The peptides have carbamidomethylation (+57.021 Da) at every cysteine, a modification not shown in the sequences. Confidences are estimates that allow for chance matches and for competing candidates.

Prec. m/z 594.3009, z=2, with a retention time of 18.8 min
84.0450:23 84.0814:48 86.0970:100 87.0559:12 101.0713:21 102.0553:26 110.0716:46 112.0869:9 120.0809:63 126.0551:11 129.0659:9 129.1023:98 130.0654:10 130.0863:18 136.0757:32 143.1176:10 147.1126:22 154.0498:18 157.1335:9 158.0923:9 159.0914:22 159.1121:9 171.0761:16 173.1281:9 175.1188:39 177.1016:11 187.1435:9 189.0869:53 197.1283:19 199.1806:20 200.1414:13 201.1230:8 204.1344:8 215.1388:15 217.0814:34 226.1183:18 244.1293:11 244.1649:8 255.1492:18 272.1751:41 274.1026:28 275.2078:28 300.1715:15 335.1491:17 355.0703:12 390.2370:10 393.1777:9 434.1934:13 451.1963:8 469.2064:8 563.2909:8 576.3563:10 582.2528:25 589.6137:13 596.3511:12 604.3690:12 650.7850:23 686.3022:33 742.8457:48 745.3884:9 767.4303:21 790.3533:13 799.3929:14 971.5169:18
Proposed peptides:
1. SEGFYTIDKK (99%)
Elemental formula: C54H82N12O18 | Share of listed intensity explained: 47% | Protein match: Histone-lysine N-methyltransferase SETD1B (SETD1B, Q9UPS6) | Position in protein: 1749-1758
Peak labels:
84.05 immonium E-H2O
84.08 immonium K-NH3
86.10 immonium L/I
102.06 immonium E
120.08 immonium F
129.10 y1-H2O
130.09 y1-NH3
136.08 immonium Y
147.11 y1
189.09 a2
217.08 b2
274.10 b3
275.21 y2
390.24 y3
469.21 internal GFYT
604.37 y5
767.43 y6
971.52 y8

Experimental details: The sample was obtained from Homo sapiens. Recorded for this sample: strain: HEK293T; material: cells; treatment: paclitaxel (mitotic arrest); time: mitosis; medium: DMEM with 10% fetal bovine serum; extract: anti-FLAG immunoprecipitation, in-gel digest. Proteins were digested with trypsin. Data were collected with HCD fragmentation on Q Exactive HF.